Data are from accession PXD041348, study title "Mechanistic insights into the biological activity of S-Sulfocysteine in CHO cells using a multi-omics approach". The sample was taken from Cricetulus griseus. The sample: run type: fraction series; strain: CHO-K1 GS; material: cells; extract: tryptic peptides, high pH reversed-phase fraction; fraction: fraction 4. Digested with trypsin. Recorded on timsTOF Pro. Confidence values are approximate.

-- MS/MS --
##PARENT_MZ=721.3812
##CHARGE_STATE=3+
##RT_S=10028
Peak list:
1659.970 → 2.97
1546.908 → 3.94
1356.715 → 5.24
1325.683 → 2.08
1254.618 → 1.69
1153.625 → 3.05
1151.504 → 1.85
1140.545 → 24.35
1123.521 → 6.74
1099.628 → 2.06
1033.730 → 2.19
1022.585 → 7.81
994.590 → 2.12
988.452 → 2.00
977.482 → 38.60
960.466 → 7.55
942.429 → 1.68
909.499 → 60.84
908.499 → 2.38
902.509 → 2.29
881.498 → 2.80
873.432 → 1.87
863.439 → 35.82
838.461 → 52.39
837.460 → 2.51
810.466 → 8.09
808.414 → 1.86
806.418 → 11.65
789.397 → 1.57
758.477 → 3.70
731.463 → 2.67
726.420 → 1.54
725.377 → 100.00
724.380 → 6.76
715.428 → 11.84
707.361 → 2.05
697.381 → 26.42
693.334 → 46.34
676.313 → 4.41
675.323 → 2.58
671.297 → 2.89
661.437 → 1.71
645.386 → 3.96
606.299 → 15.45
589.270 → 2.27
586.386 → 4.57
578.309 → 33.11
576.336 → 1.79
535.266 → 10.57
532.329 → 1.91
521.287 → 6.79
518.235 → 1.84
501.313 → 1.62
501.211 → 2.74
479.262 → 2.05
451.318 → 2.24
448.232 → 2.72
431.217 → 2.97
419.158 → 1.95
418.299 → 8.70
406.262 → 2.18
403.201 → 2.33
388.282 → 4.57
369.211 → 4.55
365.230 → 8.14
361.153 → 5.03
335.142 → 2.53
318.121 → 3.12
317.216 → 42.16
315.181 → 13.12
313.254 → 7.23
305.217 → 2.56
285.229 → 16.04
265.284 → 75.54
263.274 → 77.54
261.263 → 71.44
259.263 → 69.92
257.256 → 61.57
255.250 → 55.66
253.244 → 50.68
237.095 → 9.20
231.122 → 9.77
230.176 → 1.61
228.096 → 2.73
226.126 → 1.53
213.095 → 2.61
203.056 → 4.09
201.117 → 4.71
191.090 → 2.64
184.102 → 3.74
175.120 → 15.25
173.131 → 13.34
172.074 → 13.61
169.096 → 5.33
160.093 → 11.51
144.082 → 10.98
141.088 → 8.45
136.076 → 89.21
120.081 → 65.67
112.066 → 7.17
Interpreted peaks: 175.12 -> y1 | 448.23 -> y3 | 535.27 -> y4 | 606.30 -> y5 | 693.33 -> y6 | 806.42 -> y7 | 863.44 -> y8 | 977.48 -> y9 | 1140.55 -> y10 | 406.26 -> b1 | 521.29 -> b2 | 578.31 -> b3 | 725.38 -> b4 | 838.46 -> b5 | 909.50 -> b6 | 1022.59 -> b7 | 1356.72 -> b10 | 318.12 -> y2-17 | 518.24 -> y4-17 | 589.27 -> y5-17 | 675.32 -> y6-18 | 676.31 -> y6-17 | 789.40 -> y7-17 | 1123.52 -> y10-17 | 707.36 -> b4-18 | 697.38 -> a4 | 810.47 -> a5 | 881.50 -> a6 | 994.59 -> a7 | 361.15 -> internal SLC(+57.02) | 120.08 -> Imm-F | 136.08 -> Imm-Y
ID: (+304.21)-TDGFLALYNGLSASLC(+57.02)R
Est. probability: 99%
Could also be: nothing close
Modified residues: a TMTpro tag on the N-terminus and carbamidomethylation on C16 | Molecular formula: C89[13C]7H153N23[15N]2O29S | Precursor mass error: +2.6 ppm | Backbone bonds with an ion: 15 of 16 | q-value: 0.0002